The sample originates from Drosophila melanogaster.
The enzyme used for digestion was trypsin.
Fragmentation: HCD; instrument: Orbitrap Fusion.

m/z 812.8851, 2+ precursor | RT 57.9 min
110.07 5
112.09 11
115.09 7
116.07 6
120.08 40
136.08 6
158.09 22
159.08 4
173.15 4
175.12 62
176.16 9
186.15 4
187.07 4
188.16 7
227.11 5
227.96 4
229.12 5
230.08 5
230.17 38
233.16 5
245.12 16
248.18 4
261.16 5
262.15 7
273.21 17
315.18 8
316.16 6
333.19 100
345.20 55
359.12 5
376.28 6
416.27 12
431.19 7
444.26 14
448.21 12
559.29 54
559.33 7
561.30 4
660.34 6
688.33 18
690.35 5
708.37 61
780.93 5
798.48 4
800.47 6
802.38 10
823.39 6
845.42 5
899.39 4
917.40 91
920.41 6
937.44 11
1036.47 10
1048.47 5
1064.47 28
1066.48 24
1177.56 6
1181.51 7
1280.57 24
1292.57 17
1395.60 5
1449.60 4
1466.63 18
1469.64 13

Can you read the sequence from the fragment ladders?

Precursor m/z = 812.8851, charge = 2+, neutral mass = 1623.756 Da.

The y ladder begins at 19.018 (water plus a proton) and is read from the C-terminus:
y1 175.12: +156.10 = R
y2 262.15: +87.03 = S
y3 333.19: +71.04 = A
y4 448.21: +115.02 = D
y5 561.30: +113.09 = L/I
y6 708.37: +147.07 = F
y7 823.39: +115.02 = D
y8 937.44: +114.05 = N
y9 1066.48: +129.04 = E
y10 1181.51: +115.03 = D
y11 1280.57: +99.06 = V
Last y -> MH+ (whole peptide): 344.19 = D with the terminal +229.16

b ladder, starting at 1.007 for a proton, read from the N-terminus:
b1 345.20: +344.19 = D with the terminal +229.16
b2 444.26: +99.06 = V
b3 559.29: +115.03 = D
b4 688.33: +129.04 = E
b5 802.38: +114.05 = N
b6 917.40: +115.02 = D
b7 1064.47: +147.07 = F
b8 1177.56: +113.09 = L/I
b9 1292.57: +115.01 = D
Remaining mass between the last b ion and MH+ - H2O: 314.18 = residues not identified by this step

Peptide matched to the spectrum: [TMT6plex]-DVDENDFIDASR, computed mass 1623.758 Da. Caveat: nothing in these steps tells L from I.

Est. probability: 99%
Assigned peaks: 112.09 immonium R-NH3, 120.08 immonium F, 158.09 y1-NH3, 159.08 int. AS, 175.12 y1, 187.07 int. DA, 229.12 int. ID, 230.08 int. ND, 230.17 intact tag, 233.16 int. FI-CO, 245.12 y2-NH3, 261.16 int. FI, 262.15 y2, 315.18 y3-H2O, 316.16 y3-NH3, 333.19 y3, 345.20 b1, 359.12 int. DEN, 416.27 a2, 431.19 y4-NH3, 444.26 b2, 448.21 y4, 559.29 b3, 561.30 y5, 660.34 a4, 688.33 b4, 690.35 y6-H2O, 708.37 y6, 802.38 b5, 823.39 y7, 899.39 b6-H2O, 917.40 b6, 920.41 y8-NH3, 937.44 y8, 1036.47 a7, 1048.47 y9-H2O, 1064.47 b7, 1066.48 y9, 1177.56 b8, 1181.51 y10, 1280.57 y11, 1292.57 b9